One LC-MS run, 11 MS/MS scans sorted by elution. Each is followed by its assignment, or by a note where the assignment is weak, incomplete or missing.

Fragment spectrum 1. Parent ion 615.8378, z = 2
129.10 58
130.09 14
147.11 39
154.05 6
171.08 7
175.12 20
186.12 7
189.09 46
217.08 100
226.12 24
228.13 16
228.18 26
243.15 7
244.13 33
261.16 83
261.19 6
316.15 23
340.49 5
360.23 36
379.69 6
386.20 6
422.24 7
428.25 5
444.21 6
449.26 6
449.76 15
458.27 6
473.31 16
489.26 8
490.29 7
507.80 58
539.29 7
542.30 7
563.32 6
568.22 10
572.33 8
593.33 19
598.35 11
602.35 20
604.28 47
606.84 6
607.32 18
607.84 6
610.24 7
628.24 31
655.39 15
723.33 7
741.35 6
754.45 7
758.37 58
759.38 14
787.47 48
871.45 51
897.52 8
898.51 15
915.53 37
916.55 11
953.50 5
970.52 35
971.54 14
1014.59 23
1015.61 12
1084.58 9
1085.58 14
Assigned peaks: 147.11 is y1 +K | 261.16 is y2 +N | 360.23 is y3 +V | 473.31 is y4 +I | 602.35 is y5 +E | 787.47 is y6 +K[Carbamidomethyl] | 915.53 is y7 +Q | 458.27 is y7++ | 1014.59 is y8 +V | 507.80 is y8++ | 572.33 is y9++ +E | 217.08 is b2 +SE | 316.15 is b3 +V | 444.21 is b4 +Q | 758.37 is b6 +K[Carbamidomethyl]E | 379.69 is b6++ | 871.45 is b7 +I | 970.52 is b8 +V | 1084.58 is b9 +N | 129.10 is y1-H2O | 130.09 is y1-NH3 | 243.15 is y2-H2O | 244.13 is y2-NH3 | 897.52 is y7-H2O | 898.51 is y7-NH3 | 449.26 is y7-H2O++ | 449.76 is y7-NH3++ | 563.32 is y9-H2O++ | 741.35 is b6-NH3 | 953.50 is b8-NH3 | 189.09 is a2 | 606.84 is p-H2O++ | 607.32 is p-NH3++ | 228.13 is internal-VQ | 428.25 is internal-K[Carbamidomethyl]EI | 542.30 is internal-EVQK[Carbamidomethyl]
Proposed peptide: SEVQK[Carbamidomethyl]EIVNK
Assignment confidence: medium, 75%
Next best: something else (very low, 25%)
Measured neutral mass: 1229.661 Da

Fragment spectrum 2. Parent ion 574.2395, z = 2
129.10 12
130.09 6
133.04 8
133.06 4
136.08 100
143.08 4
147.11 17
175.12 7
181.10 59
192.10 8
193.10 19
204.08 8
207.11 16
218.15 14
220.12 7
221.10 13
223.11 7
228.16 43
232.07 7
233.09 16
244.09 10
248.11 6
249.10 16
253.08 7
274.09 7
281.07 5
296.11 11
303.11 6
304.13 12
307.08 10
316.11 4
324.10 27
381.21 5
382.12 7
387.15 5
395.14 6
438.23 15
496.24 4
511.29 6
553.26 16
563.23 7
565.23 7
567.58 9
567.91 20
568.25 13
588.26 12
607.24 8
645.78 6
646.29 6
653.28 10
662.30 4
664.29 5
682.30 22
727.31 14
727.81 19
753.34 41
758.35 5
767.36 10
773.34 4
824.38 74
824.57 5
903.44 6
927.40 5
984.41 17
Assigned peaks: 147.11 is y1 +K | 218.15 is y2 +A | 381.21 is y3 +Y | 553.26 is y4 +D[Carbamidomethyl] | 682.30 is y5 +E | 753.34 is y6 +A | 824.38 is y7 +A | 984.41 is y8 +C[Carbamidomethyl] | 324.10 is b2 +YC[Carbamidomethyl] | 395.14 is b3 +A | 129.10 is y1-H2O | 130.09 is y1-NH3 | 664.29 is y5-H2O | 296.11 is a2 | 565.23 is p-H2O++ | 143.08 is internal-AA | 204.08 is internal-C[Carbamidomethyl]A-CO | 232.07 is internal-C[Carbamidomethyl]A | 303.11 is internal-C[Carbamidomethyl]AA | 133.04 is imm(C(cam)) | 136.08 is imm(Y)
Proposed peptide: YC[Carbamidomethyl]AAED[Carbamidomethyl]YAK
Assignment confidence: low, 40%
Next best: YC[Carbamidomethyl]AAE[Carbamidomethyl]DYAK (very low, 30%); something else (very low, 30%)
Measured neutral mass: 1146.464 Da

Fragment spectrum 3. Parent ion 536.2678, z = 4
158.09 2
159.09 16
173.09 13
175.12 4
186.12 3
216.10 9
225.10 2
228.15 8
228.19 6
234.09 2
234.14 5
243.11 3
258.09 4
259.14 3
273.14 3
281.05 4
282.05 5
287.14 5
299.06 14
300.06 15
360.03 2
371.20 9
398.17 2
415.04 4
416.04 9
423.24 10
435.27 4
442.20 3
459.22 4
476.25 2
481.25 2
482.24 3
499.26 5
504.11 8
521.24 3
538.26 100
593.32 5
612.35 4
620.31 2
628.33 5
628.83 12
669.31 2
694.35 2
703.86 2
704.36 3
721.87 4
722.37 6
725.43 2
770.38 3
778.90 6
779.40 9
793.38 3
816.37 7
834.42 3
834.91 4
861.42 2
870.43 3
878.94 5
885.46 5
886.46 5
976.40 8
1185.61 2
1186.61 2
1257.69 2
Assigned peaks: 234.14 is y2 +SK | 371.20 is y3 +H | 499.26 is y4 +Q | 612.35 is y5 +L | 725.43 is y6 +L | 885.46 is y7 +C[Carbamidomethyl] | 628.33 is y10++ +ANK[Carbamidomethyl] | 481.25 is y11+++ +W | 173.09 is b2 +TA | 459.22 is b5 +TNA | 482.24 is y4-NH3 | 159.09 is imm(W) | 886.46 is y7 M+1
Proposed peptide: TATNAQNWANK[Carbamidomethyl]C[Carbamidomethyl]LLQHSK
Assignment confidence: medium, 70%
Next best: something else (very low, 30%)
Measured neutral mass: 2141.042 Da

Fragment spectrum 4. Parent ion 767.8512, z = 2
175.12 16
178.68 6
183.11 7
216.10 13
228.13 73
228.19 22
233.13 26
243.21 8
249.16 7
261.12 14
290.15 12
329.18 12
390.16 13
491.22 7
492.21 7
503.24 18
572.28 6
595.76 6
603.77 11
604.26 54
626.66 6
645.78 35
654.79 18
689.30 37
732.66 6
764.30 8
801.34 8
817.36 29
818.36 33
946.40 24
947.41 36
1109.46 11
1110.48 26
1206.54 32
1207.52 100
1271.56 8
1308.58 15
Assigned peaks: 175.12 is y1 +R | 503.24 is y4 +PC[Carbamidomethyl]A | 689.30 is y6 +GT[Formyl] | 817.36 is y7 +Q | 946.40 is y8 +E | 1109.46 is y9 +Y | 1206.54 is y10 +P | 603.77 is y10++ | 228.13 is b2 +IN | 329.18 is b3 +T | 645.78 is y11-NH3++ | 572.28 is b5-NH3 | 1271.56 is b11-H2O | 216.10 is internal-NT | 233.13 is internal-PY-CO | 261.12 is internal-PY | 491.22 is internal-TPYE
Proposed peptide: INTPYEQGT[Formyl]PC[Carbamidomethyl]AR
Assignment confidence: fairly high, 90%
Molecular formula: C64H99N19O23S
Measured neutral mass: 1533.688 Da

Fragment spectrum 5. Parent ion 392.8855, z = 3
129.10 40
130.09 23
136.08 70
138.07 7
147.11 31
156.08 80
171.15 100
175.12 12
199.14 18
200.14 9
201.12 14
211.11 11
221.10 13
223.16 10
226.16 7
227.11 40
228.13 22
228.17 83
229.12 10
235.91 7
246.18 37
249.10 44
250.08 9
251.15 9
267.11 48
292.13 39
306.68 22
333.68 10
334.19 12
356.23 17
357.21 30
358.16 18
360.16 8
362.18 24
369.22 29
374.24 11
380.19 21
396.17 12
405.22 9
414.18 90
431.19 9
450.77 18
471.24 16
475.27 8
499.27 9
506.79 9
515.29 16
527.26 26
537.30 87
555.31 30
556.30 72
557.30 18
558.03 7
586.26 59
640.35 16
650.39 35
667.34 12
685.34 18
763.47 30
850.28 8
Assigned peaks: 147.11 is y1 +K | 246.18 is y2 +V | 374.24 is y3 +Q | 537.30 is y4 +Y | 650.39 is y5 +I | 763.47 is y6 +I | 450.77 is y7++ +H | 515.29 is y8++ +E | 414.18 is b3 +FEH | 527.26 is b4 +I | 640.35 is b5 +I | 129.10 is y1-H2O | 130.09 is y1-NH3 | 228.17 is y2-H2O | 356.23 is y3-H2O | 357.21 is y3-NH3 | 396.17 is b3-H2O | 499.27 is a4 | 362.18 is internal-EHI-H2O | 380.19 is internal-EHI | 405.22 is internal-IYQ | 136.08 is imm(Y)
Proposed peptide: FEHIIYQVK
Assignment confidence: high, 99%
Molecular formula: C57H85N13O14
Taxon: Equus caballus
Measured neutral mass: 1175.635 Da

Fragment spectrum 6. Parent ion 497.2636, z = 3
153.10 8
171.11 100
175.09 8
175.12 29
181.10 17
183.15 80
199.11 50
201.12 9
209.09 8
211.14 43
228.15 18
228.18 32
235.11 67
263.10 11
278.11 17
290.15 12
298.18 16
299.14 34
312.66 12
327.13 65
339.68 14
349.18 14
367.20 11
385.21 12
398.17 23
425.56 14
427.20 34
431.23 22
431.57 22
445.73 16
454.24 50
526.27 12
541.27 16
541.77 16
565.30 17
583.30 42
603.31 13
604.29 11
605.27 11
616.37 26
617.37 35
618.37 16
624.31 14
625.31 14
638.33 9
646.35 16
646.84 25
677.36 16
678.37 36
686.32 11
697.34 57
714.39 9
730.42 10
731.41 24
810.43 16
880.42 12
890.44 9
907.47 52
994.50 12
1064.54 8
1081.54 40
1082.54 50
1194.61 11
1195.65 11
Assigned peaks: 175.12 is y1 +R | 290.15 is y2 +D | 427.20 is y3 +H | 526.27 is y4 +V | 697.34 is y6 +NG | 349.18 is y6++ | 810.43 is y7 +L | 907.47 is y8 +P | 454.24 is y8++ | 994.50 is y9 +S | 1081.54 is y10 +S | 541.27 is y10++ | 1194.61 is y11 +L | 646.35 is y12++ +P | 431.23 is y12+++ | 199.11 is b2 +PT | 583.30 is b6 | 890.44 is y8-NH3 | 445.73 is y8-NH3++ | 181.10 is b2-H2O | 565.30 is b6-H2O | 171.11 is a2 | 183.15 is internal-PL-CO | 201.12 is internal-LS | 211.14 is internal-PL | 298.18 is internal-PLS | 385.21 is internal-PLSS | 431.57 is y12+++ M+1 | 541.77 is y10++ M+1 | 1082.54 is y10 M+1
Proposed peptide: PTPLSSPLNGVHDR
Assignment confidence: high, 99%
Molecular formula: C64H104N20O21
Taxon: Equus caballus
Measured neutral mass: 1488.769 Da

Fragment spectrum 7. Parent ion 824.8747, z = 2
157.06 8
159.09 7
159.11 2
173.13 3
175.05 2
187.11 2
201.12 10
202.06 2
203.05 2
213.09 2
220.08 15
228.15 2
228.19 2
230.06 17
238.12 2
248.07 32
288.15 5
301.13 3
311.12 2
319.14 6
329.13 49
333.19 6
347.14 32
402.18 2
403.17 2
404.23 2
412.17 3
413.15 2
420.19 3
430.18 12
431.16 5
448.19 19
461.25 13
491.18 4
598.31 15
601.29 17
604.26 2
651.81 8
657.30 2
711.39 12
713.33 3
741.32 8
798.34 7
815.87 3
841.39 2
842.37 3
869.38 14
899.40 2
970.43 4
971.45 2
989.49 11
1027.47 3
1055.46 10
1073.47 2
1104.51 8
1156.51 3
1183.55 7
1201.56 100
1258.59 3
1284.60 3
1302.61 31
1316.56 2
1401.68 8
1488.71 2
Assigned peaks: 333.19 is y2 +WK | 404.23 is y3 +A | 461.25 is y4 +G | 598.31 is y5 +H | 711.39 is y6 +L | 989.49 is y8 +YD | 1104.51 is y9 +D | 1201.56 is y10 +P | 601.29 is y10++ | 1302.61 is y11 +T | 651.81 is y11++ | 1401.68 is y12 +V | 1488.71 is y13 +S | 248.07 is b2 +C[Carbamidomethyl]S | 347.14 is b3 +V | 448.19 is b4 +T | 1316.56 is b12 | 1183.55 is y10-H2O | 1284.60 is y11-H2O | 230.06 is b2-H2O | 329.13 is b3-H2O | 430.18 is b4-H2O | 220.08 is a2 | 319.14 is a3 | 420.19 is a4 | 815.87 is p-H2O++ | 159.11 is internal-SV-CO | 173.13 is internal-VT-CO | 187.11 is internal-SV | 201.12 is internal-VT | 213.09 is internal-PD | 288.15 is internal-SVT | 491.18 is internal-PDYD | 604.26 is internal-PDYDL | 741.32 is internal-PDYDLH | 159.09 is imm(W)
Proposed peptide: C[Carbamidomethyl]SVTPDYDLHGAWK
Assignment confidence: high, 99%
Molecular formula: C73H105N19O23S
Taxon: Equus caballus
Measured neutral mass: 1647.735 Da

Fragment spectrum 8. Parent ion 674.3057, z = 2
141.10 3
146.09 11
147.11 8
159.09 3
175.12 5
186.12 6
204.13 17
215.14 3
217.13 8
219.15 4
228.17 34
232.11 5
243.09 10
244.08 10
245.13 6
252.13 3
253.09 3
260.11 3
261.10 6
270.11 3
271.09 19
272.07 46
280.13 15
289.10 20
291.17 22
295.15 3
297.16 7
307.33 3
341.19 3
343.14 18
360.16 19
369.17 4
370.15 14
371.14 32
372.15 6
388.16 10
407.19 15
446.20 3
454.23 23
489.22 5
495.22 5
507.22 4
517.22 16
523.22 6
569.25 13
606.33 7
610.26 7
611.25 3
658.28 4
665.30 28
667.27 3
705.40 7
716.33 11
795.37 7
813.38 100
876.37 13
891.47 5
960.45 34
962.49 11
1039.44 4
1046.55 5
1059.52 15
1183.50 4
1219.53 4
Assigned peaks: 147.11 is y1 +K | 204.13 is y2 +G | 291.17 is y3 +S | 454.23 is y4 +Y | 569.25 is y5 +D | 716.33 is y6 +F | 813.38 is y7 +P | 407.19 is y7++ | 960.45 is y8 +F | 1059.52 is y9 +V | 1219.53 is y10 +C[Carbamidomethyl] | 289.10 is b2 +QC[Carbamidomethyl] | 388.16 is b3 +V | 186.12 is y2-H2O | 795.37 is y7-H2O | 271.09 is b2-H2O | 272.07 is b2-NH3 | 370.15 is b3-H2O | 371.14 is b3-NH3 | 517.22 is b4-H2O | 876.37 is b7-H2O | 1039.44 is b8-H2O | 1183.50 is b10-H2O | 261.10 is a2 | 665.30 is p-H2O++ | 217.13 is internal-FP-CO | 232.11 is internal-C[Carbamidomethyl]V-CO | 245.13 is internal-FP | 260.11 is internal-C[Carbamidomethyl]V | 360.16 is internal-PFD | 507.22 is internal-FPFD | 523.22 is internal-PFDY | 667.27 is internal-PFDYSG
Proposed peptide: QC[Carbamidomethyl]VFPFDYSGK
Assignment confidence: high, 99%
Molecular formula: C62H86N14O18S
Measured neutral mass: 1346.597 Da

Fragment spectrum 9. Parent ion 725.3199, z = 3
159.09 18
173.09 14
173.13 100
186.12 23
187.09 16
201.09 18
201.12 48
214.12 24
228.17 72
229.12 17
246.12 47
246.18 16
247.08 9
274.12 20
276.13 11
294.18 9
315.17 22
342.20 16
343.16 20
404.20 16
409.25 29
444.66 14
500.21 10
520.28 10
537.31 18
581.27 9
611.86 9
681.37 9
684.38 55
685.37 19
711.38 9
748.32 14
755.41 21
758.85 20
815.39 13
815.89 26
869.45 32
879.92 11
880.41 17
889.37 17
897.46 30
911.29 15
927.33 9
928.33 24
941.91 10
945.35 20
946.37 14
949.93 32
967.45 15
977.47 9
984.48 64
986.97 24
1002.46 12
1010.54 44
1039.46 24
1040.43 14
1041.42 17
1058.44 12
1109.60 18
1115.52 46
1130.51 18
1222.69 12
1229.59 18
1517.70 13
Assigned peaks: 246.18 is y2 +VK | 409.25 is y3 +Y | 537.31 is y4 +Q | 684.38 is y5 +F | 755.41 is y6 +A | 869.45 is y7 +N | 984.48 is y8 +D | 1115.52 is y9 +M | 201.09 is b2 +AE | 500.21 is b5 +GNQ | 945.35 is b10 | 1058.44 is b11 +L | 520.28 is y4-NH3 | 967.45 is y8-NH3 | 949.93 is y17-NH3++ | 927.33 is b10-H2O | 928.33 is b10-NH3 | 1040.43 is b11-H2O | 1041.42 is b11-NH3 | 173.09 is a2
Proposed peptide: AEGNQGC[Carbamidomethyl]NGGLMDNAFQYVK with an M+1 precursor
Assignment confidence: high, 99%
Molecular formula: C90H137N27O32S2
Taxon: Equus caballus
Measured neutral mass: 2172.938 Da (M+1 peak)

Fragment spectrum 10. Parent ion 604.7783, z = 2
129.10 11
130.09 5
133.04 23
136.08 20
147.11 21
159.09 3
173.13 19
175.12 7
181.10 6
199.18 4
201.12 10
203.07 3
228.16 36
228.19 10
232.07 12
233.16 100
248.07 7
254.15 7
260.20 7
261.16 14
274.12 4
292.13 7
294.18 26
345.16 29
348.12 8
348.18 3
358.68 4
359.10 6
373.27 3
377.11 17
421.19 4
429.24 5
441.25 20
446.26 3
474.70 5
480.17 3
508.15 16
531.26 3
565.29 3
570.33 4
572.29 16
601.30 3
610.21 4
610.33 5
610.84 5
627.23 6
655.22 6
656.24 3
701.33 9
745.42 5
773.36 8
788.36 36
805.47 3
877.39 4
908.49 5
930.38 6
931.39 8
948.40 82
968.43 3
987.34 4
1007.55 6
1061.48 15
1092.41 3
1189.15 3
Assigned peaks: 147.11 is y1 +K | 294.18 is y2 +F | 441.25 is y3 +F | 572.29 is y4 +M | 701.33 is y5 +E | 788.36 is y6 +S | 948.40 is y7 +C[Carbamidomethyl] | 474.70 is y7++ | 1061.48 is y8 +L | 261.16 is b2 +FL | 421.19 is b3 +C[Carbamidomethyl] | 129.10 is y1-H2O | 130.09 is y1-NH3 | 930.38 is y7-H2O | 233.16 is a2 | 248.07 is internal-C[Carbamidomethyl]S | 274.12 is internal-LC[Carbamidomethyl] | 348.12 is internal-SEM | 359.10 is internal-C[Carbamidomethyl]SE-H2O | 377.11 is internal-C[Carbamidomethyl]SE | 508.15 is internal-C[Carbamidomethyl]SEM | 133.04 is imm(C(cam))
Proposed peptide: FLC[Carbamidomethyl]SEMFFK
Assignment confidence: high, 99%
Molecular formula: C57H81N11O14S2
Taxon: Equus caballus
Measured neutral mass: 1207.542 Da

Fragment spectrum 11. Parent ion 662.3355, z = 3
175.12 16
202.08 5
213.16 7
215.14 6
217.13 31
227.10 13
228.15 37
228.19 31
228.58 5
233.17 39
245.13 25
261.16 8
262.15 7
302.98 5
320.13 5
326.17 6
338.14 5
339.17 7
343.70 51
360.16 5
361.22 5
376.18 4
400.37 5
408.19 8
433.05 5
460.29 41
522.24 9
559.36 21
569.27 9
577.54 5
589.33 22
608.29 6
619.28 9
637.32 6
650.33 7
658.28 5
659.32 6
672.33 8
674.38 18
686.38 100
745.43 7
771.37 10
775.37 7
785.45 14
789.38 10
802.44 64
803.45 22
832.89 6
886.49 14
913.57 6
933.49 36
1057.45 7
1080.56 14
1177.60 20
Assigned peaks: 175.12 is y1 +R | 460.29 is y4 +SVV | 559.36 is y5 +V | 674.38 is y6 +D | 745.43 is y7 +A | 802.44 is y8 +G | 933.49 is y9 +M | 1080.56 is y10 +F | 1177.60 is y11 +P | 339.17 is b3-H2O | 789.38 is b7-H2O | 215.14 is a2
Proposed peptide: ELNSYSIPFMGADVSVVR with an M+1 precursor
Assignment confidence: high, 99%
Molecular formula: C88H138N22O28S
Measured neutral mass: 1983.985 Da (M+1 peak)

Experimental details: Species: Equus caballus. Sample details: material: spermatozoa (semen pellet). The peptides come from proteins digested with trypsin. Precursors were fragmented using HCD; instrument: Q Exactive HF.